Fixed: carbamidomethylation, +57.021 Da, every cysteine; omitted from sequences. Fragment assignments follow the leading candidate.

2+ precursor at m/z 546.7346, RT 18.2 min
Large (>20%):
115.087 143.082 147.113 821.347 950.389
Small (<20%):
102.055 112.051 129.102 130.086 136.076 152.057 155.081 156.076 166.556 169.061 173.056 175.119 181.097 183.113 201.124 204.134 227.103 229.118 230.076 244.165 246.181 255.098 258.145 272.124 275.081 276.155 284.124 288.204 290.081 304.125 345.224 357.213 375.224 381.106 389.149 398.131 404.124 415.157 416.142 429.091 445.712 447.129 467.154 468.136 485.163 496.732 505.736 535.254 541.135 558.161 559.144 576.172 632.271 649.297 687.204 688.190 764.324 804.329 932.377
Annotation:
102.055 imm. E
115.087 a1
129.102 y1-18
130.086 y1-17
143.082 b1
147.113 y1
173.056 GD internal
201.124 EV-28 internal
229.118 EV internal
230.076 DN internal
246.181 y2
272.124 b2
275.081 NC internal
290.081 CE internal
357.213 y3-18
375.224 y3
389.149 CEV internal
404.124 NCE internal
416.142 EGDN internal
447.129 GDNC internal
535.254 y4
632.271 y5-17
649.297 y5
764.324 y6
821.347 y7
932.377 y8-18
950.389 y8
Match: [+43.0058]-VEGDNCEVK
Probability: 0.99
Alternatives: none
Precursor mass error: -0.6 ppm
From protein: Cation-independent mannose-6-phosphate receptor (IGF2R, P11717)
Residues: 1222-1230
Neutral mass: 1091.455 Da
Order taken from the database: none

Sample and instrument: Organism(s): Homo sapiens. Digested with trypsin. Dissociation method: HCD.